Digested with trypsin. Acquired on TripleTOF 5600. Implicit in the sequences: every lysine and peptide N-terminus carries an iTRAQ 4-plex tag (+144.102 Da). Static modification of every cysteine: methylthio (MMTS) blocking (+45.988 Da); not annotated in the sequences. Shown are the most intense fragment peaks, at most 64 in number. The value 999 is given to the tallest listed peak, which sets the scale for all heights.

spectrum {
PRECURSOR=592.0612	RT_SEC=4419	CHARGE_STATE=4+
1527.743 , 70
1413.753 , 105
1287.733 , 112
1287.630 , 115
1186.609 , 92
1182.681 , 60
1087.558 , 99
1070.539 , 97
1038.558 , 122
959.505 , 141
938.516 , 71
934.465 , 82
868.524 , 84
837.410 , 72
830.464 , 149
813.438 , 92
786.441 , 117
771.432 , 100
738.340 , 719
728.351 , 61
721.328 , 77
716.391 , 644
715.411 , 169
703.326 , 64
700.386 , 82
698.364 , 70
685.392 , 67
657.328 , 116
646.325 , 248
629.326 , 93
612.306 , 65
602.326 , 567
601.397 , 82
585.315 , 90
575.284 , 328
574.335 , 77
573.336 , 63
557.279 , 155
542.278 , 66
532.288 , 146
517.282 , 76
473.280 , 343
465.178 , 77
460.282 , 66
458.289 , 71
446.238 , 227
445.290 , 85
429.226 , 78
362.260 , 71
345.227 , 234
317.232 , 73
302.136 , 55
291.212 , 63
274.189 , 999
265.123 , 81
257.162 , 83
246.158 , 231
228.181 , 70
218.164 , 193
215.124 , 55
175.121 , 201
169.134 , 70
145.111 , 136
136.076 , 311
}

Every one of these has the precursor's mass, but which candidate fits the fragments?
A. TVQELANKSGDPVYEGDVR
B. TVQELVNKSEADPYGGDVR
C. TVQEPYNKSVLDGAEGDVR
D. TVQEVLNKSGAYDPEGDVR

A, namely TVQELANKSGDPVYEGDVR. How many b and y ions match? 14 for A, 9 for B, 10 for C and 9 for D.

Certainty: 0.99
Peak annotations:
imm. Y 136.076
intact tag 145.111
y1+ 175.121
a1+ 218.164
b1+ 246.158
y2-NH3+ 257.162
y2+ 274.189
a2+ 317.232
b2+ 345.227
a3+ 445.290
y4+ 446.238
int(ANK) 458.289
b3+ 473.280
int(KSGD) 532.288
y5-H2O+ 557.279
a4+ 574.335
y5+ 575.284
b4+ 602.326
b5+ 715.411
b11++ 716.391
y6-NH3+ 721.328
y6+ 738.340
b6+ 786.441
y7+ 837.410
y8+ 934.465
b18-NH3++ 1087.558
b11-H2O+ 1413.753